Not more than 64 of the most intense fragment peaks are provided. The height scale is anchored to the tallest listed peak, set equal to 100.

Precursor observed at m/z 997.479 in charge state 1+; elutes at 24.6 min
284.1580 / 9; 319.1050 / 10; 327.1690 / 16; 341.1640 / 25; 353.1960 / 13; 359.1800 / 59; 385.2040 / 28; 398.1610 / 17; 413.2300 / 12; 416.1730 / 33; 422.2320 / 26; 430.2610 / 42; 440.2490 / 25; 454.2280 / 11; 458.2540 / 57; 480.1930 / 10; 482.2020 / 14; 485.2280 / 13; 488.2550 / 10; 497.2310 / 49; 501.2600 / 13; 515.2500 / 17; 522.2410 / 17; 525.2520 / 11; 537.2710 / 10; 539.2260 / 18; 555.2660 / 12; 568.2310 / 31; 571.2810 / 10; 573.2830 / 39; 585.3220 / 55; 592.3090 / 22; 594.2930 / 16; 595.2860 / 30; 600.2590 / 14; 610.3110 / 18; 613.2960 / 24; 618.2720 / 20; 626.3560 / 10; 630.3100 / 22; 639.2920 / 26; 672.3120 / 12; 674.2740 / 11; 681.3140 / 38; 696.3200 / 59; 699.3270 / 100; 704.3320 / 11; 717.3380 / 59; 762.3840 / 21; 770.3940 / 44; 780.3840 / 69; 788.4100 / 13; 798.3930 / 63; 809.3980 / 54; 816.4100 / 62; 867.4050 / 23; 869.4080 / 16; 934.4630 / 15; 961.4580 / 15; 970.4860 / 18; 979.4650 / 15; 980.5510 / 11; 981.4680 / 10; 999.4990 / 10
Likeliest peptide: STIGVDGSVY
Confidence in the match: confident, 99%
Molecular formula: C43H68N10O17 | Theoretical neutral mass: 996.4764 Da | Bonds covered: 8 of 9 | Protein's organism: Homo sapiens | Stretches of unproven order: S1-T2
Matched peaks: 639.2920 y6, 696.3200 y7, 809.3980 y8, 359.1800 b4, 458.2540 b5, 573.2830 b6, 630.3100 b7, 717.3380 b8, 816.4100 b9, 440.2490 b5-H2O, 555.2660 b6-H2O, 699.3270 b8-H2O, 798.3930 b9-H2O, 430.2610 a5, 788.4100 a9, 979.4650 precursor-H2O, 385.2040 int IGVD

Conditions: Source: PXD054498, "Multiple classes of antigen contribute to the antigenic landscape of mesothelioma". Origin (species): Homo sapiens. Keep in mind that nobody digested this sample with a protease before measuring it. The data come from Bruker Daltonics timsTOF series.